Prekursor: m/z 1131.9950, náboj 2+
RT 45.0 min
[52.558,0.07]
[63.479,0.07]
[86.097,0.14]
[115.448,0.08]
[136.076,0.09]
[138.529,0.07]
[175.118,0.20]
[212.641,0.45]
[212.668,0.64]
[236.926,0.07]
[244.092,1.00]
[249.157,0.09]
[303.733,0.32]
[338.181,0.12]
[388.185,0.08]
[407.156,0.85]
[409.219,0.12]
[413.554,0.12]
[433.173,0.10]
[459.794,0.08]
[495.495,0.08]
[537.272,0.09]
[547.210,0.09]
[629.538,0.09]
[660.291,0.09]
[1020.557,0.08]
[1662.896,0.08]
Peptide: DQYLASAANDTSNPYDQAYR
Confidence in the match: very likely
Formula: C96H139N27O37 | Error: -3.1 ppm | Explained intensity: 50% | Backbone bonds with an ion: 6 of 19 | Measured neutral mass: 2261.975 Da | Order not fixed by the main ion series: D1-Q2, L4-D16
Peak annotations: 175.12 [y1] | 338.18 [y2] | 409.22 [y3] | 537.27 [y4] | 244.09 [b2] | 407.16 [b3] | 660.29 [b6-H2O] | 86.10 [imm(L/I)] | 136.08 [imm(Y)]

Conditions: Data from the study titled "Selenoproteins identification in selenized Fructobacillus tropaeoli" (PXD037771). Sample: Fructobacillus tropaeoli. Digestion enzyme: trypsin. Setup: Q Exactive HF, HCD.